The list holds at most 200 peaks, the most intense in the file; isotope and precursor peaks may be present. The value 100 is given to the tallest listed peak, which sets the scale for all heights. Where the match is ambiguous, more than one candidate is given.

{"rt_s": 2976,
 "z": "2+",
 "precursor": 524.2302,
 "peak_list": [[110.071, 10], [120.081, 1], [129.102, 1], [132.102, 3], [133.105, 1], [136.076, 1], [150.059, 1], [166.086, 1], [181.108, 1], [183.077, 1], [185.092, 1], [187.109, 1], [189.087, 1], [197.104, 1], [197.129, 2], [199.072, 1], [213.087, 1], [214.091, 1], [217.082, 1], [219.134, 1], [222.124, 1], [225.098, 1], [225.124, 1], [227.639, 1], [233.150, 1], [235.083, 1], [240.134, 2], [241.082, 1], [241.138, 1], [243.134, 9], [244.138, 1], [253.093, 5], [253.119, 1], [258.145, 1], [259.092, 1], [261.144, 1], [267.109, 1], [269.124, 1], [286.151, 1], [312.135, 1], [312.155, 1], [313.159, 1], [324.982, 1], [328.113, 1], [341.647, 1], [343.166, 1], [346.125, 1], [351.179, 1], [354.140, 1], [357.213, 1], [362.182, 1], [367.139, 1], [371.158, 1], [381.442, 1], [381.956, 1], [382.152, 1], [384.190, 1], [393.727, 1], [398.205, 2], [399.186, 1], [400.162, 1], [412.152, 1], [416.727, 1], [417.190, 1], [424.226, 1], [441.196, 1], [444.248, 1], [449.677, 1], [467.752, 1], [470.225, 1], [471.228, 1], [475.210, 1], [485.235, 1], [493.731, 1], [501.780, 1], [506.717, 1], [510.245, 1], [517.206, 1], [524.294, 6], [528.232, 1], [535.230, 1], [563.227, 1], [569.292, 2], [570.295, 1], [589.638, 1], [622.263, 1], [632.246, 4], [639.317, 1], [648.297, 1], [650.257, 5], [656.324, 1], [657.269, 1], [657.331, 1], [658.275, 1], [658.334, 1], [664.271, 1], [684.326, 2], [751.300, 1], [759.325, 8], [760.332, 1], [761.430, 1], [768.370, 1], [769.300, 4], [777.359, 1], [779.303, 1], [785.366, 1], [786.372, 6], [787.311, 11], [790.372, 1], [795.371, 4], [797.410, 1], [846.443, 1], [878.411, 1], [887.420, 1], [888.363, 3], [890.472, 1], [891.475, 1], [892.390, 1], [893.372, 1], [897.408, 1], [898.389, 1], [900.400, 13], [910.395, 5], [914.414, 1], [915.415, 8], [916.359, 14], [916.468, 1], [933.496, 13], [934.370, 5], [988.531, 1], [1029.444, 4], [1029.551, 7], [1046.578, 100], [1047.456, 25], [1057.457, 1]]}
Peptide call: HDFYSHEL
Confidence: confident
Modified residues: none
Elemental formula: C48H62N12O15
Precursor mass error: +0.1 ppm
Share of listed intensity explained: 36%
Backbone bonds with an ion: 7 of 7
Protein match: Mitogen-activated protein kinase kinase kinase 1 (MAP3K1, Q13233)
Residues: 498-505
Neutral mass: 1046.446 Da
Order not shown by the fragments: none
Annotation:
ion	m/z
immonium H	110.07
immonium F	120.08
y1	132.10
y1 M+1	133.11
immonium Y	136.08
a2	225.10
b2-H2O	235.08
y2-H2O	243.13
y2-H2O M+1	244.14
b2	253.09
y2	261.14
int(SHE)	354.14
b3-H2O	382.15
y3	398.21
b3	400.16
b7-H2O^2+	449.68
y4	485.24
int(YSHE)	517.21
a4	535.23
b4	563.23
a5	622.26
b5-H2O	632.25
y5	648.30
b5	650.26
a6	759.33
a6 M+1	760.33
b6-H2O	769.30
y6-H2O	777.36
b6	787.31
y6	795.37
a7	888.36
y7-H2O	892.39
y7	910.40
b7	916.36
p	1047.46
Likely also present: KEPDVSEEL, 2+, precursor 523.26. Ions: b2 258.15, b4 470.23, b5 569.29, b6 656.32, b7 785.37, b8 914.41

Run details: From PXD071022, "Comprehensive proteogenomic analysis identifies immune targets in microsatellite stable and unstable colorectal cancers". Taxon: Homo sapiens. Protease treatment was omitted before the peptides were measured. Data were collected on Orbitrap Ascend.